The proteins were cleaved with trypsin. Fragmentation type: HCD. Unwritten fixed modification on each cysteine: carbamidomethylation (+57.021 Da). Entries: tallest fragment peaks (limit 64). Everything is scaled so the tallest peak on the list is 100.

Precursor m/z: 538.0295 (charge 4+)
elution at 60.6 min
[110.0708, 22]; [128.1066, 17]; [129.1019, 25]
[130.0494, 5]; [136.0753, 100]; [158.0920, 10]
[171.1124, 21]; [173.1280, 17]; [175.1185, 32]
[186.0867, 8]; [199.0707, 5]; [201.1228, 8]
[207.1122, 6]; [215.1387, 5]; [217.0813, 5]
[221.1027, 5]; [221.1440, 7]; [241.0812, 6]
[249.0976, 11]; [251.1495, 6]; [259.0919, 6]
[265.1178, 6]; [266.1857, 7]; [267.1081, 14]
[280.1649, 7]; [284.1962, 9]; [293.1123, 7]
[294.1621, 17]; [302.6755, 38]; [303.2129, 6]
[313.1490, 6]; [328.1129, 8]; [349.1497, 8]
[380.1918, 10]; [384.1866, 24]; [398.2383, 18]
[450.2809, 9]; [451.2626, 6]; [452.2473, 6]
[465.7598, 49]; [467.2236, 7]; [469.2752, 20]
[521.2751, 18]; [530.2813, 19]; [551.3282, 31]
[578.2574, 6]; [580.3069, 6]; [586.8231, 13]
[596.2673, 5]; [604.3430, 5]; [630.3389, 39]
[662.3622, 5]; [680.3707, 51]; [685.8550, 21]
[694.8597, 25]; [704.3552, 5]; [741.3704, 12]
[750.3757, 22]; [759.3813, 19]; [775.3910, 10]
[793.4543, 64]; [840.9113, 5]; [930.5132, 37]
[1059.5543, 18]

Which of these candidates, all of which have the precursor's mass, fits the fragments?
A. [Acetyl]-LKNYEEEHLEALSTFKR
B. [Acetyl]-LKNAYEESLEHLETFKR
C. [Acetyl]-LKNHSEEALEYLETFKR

B, namely [Acetyl]-LKNAYEESLEHLETFKR. Matched b and y ions by option: 7 for A, 18 for B and 8 for C.

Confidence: 99%
Annotated peaks:
ion	m/z
imm Y	136.0753
y6	793.4543
y5	680.3707
y7++	465.7598
y10++	630.3389
y7	930.5132
y1	175.1185
y4	551.3282
y11++	694.8597
y12-H2O++	750.3757
imm H	110.0708
y11-H2O++	685.8550
b4	469.2752
y8++	530.2813
y12++	759.3813
y8	1059.5543
b3	398.2383
y8-H2O++	521.2751
int SL-CO	173.1280
a1	128.1066
int EH	267.1081
y9++	586.8231
int EH-H2O	249.0976
int LEH	380.1918
y1-NH3	158.0920
y3	450.2809
b2	284.1962
int NAY	349.1497
int SL	201.1228
int NA	186.0867
int YE	293.1123
int SLEH	467.2236
b2-H2O	266.1857
int HL	251.1495
y2	303.2129
int EE-H2O	241.0812
b4-H2O	451.2626
int YE-CO	265.1178
b4-NH3	452.2473
int EE	259.0919
int ES	217.0813
y5-H2O	662.3622
y13++	840.9113
int ES-H2O	199.0707